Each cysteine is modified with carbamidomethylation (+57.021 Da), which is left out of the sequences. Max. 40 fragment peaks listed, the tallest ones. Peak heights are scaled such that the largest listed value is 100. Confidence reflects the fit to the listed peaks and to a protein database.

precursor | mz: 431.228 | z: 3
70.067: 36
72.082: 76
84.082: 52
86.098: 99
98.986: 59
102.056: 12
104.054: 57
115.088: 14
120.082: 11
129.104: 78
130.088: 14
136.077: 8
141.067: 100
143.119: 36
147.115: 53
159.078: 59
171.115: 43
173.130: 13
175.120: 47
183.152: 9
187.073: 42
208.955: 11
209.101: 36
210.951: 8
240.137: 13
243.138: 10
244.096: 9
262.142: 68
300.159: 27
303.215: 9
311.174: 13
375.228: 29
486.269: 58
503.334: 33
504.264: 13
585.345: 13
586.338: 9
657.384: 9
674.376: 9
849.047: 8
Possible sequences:
1. [Acetyl]-KEFLNNELN[Deamidated]K: very high, 99%
Share of listed intensity explained: 45%
Fragment assignments: y1 = 147.115; y2 = 262.142; y3 = 375.228; b1 = 171.115; b2 = 300.159; y1-H2O = 129.104; y1-NH3 = 130.088; y4-H2O = 486.269; a1 = 143.119; imm(K-NH3) = 84.082; imm(L/I) = 86.098; imm(E) = 102.056; imm(F) = 120.082

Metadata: Sampled organism(s): Borreliella burgdorferi. Sample conditions: strain: B31; time: stationary phase; method: Q Exactive.